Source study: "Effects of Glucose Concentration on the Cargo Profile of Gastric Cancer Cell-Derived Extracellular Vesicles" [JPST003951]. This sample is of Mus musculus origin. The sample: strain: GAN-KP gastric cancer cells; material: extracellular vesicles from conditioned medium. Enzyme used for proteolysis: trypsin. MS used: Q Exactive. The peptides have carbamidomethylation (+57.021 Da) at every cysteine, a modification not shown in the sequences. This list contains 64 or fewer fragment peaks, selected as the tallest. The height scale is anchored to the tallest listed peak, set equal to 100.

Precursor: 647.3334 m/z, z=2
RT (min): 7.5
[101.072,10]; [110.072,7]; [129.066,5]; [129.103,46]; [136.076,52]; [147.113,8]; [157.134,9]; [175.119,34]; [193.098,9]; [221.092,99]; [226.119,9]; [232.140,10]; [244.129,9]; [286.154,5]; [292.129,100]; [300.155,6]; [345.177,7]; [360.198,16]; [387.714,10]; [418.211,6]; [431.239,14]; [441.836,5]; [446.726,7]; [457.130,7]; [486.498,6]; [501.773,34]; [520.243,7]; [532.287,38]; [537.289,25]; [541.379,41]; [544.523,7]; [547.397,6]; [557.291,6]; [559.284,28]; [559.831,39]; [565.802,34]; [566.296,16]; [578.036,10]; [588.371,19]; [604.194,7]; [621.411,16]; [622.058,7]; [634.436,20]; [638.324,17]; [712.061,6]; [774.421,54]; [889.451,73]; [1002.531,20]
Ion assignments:
101.07,imm(Q)
129.07,GA internal
136.08,imm(Y)
175.12,y1
193.10,a2
221.09,b2
232.14,y2
244.13,DK internal
292.13,b3
300.16,ALD internal
360.20,y3
387.71,y7^2
431.24,y4
501.77,y9^2
520.24,b5
532.29,y5
537.29,y10^2
557.29,y11-NH3^2
565.80,y11^2
638.32,p-H2O^2
774.42,y7
889.45,y8
1002.53,y9
Proposed sequence: YGALDKNTAQGR, probability 99%
Modifications: none
Share of listed intensity explained: 66%
Bond coverage: 10 of 11
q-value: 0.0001
Precursor neutral mass: 1292.652 Da
Residues whose order the peaks leave open: K6-N7